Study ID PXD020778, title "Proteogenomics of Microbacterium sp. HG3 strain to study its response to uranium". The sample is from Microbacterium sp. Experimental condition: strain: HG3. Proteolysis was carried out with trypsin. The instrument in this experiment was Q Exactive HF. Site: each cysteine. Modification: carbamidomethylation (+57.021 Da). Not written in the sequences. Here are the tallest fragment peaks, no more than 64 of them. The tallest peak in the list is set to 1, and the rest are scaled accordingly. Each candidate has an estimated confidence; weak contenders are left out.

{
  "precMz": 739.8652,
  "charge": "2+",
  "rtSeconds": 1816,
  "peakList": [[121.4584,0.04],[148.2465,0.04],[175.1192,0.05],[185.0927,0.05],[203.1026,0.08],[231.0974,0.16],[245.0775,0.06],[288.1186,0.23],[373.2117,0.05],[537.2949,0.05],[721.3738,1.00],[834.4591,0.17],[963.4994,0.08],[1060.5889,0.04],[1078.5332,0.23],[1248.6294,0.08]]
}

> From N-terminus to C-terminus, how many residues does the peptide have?
14 residues long.

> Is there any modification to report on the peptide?
No modification to report.

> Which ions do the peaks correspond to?
m/z 175.1192: y1
m/z 185.0927: int PS
m/z 203.1026: a2
m/z 231.0974: b2
m/z 245.0775: int DE
m/z 288.1186: b3
m/z 537.2949: y5
m/z 721.3738: y7
m/z 834.4591: y8
m/z 963.4994: y9
m/z 1078.5332: y10
m/z 1248.6294: y12

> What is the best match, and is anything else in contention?
* TEGIDELPSPHAGR	secure

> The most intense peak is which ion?
The ion observed at m/z 721.3738 is y7. It represents the last 7 residues (PSPHAGR), charge 1+.

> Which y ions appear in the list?
y1, y5, y7, y8, y9, y10 and y12.

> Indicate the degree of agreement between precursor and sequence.
The calculated m/z comes out at 739.8653, for an error of -0.2 ppm.